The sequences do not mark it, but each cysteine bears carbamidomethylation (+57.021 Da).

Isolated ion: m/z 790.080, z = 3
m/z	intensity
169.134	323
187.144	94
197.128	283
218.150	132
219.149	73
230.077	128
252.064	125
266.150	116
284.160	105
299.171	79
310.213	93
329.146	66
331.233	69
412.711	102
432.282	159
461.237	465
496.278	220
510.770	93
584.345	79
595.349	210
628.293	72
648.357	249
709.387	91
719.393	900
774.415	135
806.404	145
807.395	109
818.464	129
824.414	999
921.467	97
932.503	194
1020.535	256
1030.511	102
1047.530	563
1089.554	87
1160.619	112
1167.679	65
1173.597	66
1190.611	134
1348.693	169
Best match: PVIGEVNDPVSTIDNVASETLAK
Certainty: very high, 99%
Close rivals: none
Modified residues: none | Chemical formula: C102H170N26O38 | Calculated monoisotopic mass: 2367.2169 Da | Backbone bonds with an ion: 17 of 22 | Precursor neutral mass: 2367.218 Da | Residues the ladder does not order: P1-V2, G4-E5, S11-T12, S18-E19, A22-K23
Fragment assignments:
| m/z | ion |
|---|---|
| 824.41 | b8 |
| 719.39 | y7 |
| 1047.53 | y10 |
| 169.13 | a2 |
| 197.13 | b2 |
| 1020.54 | b10 |
| 648.36 | y6 |
| 496.28 | b5 |
| 595.35 | b6 |
| 932.50 | y9 |
| 1348.69 | y13 |
| 432.28 | y4 |
| 806.40 | b8-H2O |
| 1190.61 | b12-H2O |
| 218.15 | y2 |
| 818.46 | y8 |
| 230.08 | int(ND) |
| 266.15 | int(PVS-H2O) |
| 1160.62 | y11 |
| 807.40 | b8-NH3 |
| 284.16 | int(PVS) |
| 1030.51 | y10-NH3 |
| 921.47 | b9 |
| 310.21 | b3 |
| 709.39 | b7 |
| 1089.55 | b11-H2O |
| 331.23 | y3 |
| 329.15 | int(VND) |

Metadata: The specimen is from Nematostella vectensis. The study compares proteomes, especially toxin abundances, across life stages of the sea anemone Nematostella vectensis. Unfertilized eggs (4 replicates) were re-run separately from other stages to avoid carry-over of abundant adult toxins, and one adult female sample was re-run for comparability with the earlier dataset. Protease used: trypsin. The spectra come from Q Exactive, and fragmentation was by HCD.